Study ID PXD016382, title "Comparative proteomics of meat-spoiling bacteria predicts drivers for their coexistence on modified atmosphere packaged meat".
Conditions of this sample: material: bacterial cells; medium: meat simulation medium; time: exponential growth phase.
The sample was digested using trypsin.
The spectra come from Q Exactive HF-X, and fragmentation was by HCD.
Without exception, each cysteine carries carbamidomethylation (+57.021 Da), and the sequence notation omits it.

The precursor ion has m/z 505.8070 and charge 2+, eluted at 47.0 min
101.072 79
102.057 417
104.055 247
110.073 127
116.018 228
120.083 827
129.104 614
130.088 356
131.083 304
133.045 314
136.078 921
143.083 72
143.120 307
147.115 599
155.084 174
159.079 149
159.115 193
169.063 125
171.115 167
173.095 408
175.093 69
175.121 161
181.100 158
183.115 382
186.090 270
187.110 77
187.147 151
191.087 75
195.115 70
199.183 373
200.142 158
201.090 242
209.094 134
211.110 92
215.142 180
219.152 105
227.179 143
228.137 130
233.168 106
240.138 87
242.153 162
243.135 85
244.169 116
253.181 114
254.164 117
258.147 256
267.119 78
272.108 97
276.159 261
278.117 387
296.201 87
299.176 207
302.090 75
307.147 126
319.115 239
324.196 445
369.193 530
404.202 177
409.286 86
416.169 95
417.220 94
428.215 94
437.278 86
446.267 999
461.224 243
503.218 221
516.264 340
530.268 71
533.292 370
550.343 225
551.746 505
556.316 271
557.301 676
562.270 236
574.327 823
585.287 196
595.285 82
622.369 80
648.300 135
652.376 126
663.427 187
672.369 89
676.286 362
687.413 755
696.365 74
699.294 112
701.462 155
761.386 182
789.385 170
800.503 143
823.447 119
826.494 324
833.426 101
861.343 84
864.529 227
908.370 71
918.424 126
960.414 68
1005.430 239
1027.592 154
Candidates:
1) (pyro)-EVLLQGLEK: 75%
2) something else: 25%
Neutral mass: 1009.599 Da
Assignments:
- 101.072: imm(Q)
- 102.057: imm(E)
- 129.104: y1-H2O
- 130.088: y1-NH3
- 147.115: y1
- 183.115: a2
- 211.110: b2
- 258.147: y2-H2O
- 276.159: y2
- 296.201: a3
- 299.176: int LQG
- 324.196: b3
- 409.286: a4
- 437.278: b4
- 446.267: y4
- 556.316: y5-H2O
- 557.301: y5-NH3
- 574.327: y5
- 622.369: b6
- 687.413: y6
- 800.503: y7